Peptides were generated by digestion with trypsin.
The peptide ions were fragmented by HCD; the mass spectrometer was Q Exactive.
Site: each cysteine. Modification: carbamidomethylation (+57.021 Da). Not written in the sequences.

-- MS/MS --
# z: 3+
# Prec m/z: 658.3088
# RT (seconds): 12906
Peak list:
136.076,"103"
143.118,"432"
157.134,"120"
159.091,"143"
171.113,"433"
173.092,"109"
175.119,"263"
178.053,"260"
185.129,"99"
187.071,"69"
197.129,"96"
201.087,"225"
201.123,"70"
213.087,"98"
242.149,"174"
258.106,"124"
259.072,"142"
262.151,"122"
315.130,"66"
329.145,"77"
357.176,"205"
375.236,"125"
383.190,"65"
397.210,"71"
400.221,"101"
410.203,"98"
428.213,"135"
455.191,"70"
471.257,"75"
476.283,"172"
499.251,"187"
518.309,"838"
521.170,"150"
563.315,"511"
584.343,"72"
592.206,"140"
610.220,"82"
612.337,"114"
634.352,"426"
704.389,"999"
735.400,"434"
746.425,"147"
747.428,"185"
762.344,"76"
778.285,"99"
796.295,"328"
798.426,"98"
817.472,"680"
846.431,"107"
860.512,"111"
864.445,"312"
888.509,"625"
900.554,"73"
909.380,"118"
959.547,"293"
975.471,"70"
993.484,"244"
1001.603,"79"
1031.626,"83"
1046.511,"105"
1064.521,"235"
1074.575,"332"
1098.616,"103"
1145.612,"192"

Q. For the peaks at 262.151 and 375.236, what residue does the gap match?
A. The interval measures 113.085 and matches leucine or isoleucine (L/I), residue mass 113.084.

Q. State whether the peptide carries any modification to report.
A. Yes, it has oxidation on M2.

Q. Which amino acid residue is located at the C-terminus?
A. Arginine, written R.

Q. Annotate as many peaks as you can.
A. {"y1 +R": 175.119, "y2 +S": 262.151, "y3 +L": 375.236, "y4 +T": 476.283, "y5 +S": 563.315, "y6 +A": 634.352, "y7 +T": 735.400, "y8 +E": 864.445, "y9 +E": 993.484, "y10 +A": 1064.521, "b5": 610.220, "b6 +W": 796.295, "b7 +I": 909.380, "y8-18": 846.431, "y9-18": 975.471, "y10-18": 1046.511, "b2-64": 213.087, "b2-18": 259.072, "b4-18": 521.170, "b5-18": 592.206, "b6-18": 778.285, "Imm-W": 159.091}

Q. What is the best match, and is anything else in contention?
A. EM(ox)FDAWIAEETASTLSR
Reliability: 90%
Next best: nothing close

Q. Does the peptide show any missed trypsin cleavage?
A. Zero missed sites.

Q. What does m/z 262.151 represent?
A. The peak at m/z 262.151 is assigned to y2, which represents the last 2 residues (SR), charge 1+.

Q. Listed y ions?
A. y1, y2, y3, y4, y5, y6, y7, y8, y9 and y10.